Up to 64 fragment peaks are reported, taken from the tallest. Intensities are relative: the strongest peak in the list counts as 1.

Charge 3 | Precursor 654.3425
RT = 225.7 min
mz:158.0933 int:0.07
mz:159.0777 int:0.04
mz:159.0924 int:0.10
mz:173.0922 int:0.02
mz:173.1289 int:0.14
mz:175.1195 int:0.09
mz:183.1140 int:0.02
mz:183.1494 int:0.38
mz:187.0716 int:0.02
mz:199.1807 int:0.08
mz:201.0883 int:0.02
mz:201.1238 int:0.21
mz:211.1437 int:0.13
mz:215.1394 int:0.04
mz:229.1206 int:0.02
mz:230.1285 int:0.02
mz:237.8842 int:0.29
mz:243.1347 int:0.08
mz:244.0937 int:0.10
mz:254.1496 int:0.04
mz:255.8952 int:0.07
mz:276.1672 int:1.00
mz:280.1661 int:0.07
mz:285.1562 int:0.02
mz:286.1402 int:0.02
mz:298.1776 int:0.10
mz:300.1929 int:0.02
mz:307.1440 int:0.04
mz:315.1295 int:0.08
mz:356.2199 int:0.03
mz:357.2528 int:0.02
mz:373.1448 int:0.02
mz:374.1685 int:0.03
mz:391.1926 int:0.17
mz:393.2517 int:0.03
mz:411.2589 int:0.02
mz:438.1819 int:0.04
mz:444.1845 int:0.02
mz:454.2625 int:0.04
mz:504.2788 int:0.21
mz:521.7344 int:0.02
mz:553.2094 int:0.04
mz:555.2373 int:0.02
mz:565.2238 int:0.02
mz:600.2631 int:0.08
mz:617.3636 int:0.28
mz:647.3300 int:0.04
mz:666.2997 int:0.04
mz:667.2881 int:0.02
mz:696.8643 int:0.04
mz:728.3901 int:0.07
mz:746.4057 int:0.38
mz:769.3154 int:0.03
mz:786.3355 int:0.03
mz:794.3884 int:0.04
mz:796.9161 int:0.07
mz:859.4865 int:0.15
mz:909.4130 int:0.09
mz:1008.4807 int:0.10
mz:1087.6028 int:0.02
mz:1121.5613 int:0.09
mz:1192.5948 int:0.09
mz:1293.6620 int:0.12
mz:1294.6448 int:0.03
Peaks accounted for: 159.0777 (b2), 307.1440 (y2), 438.1819 (y3), 553.2094 (y4), 647.3300 (y11^2+), 666.2997 (y5), 696.8643 (y12^2+), 794.3884 (y6), 796.9161 (y14^2+), 909.4130 (y7), 1008.4807 (y8), 1121.5613 (y9), 1192.5948 (y10), 1293.6620 (y11)
Peptide candidates:
* ASPLSIVTALVDKIDMC[Carbamidomethyl]K: fairly confident
Chemical formula: C85H149N21O27S2
Monoisotopic mass: 1960.0373 Da
Explained intensity: 15%
Protein match: HotDog ACOT-type domain-containing protein (ACOT9, A0ABI7VY20)
Precursor neutral mass: 1960.006 Da
Order not fixed by the main ion series: A1-S2, P3-L4, S5-I6, C17-K18

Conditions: Sample species: Felis catus. Conditions of this sample: material: brain tissue; health: healthy. The enzyme used for digestion was trypsin. These are HCD spectra acquired on Q Exactive HF.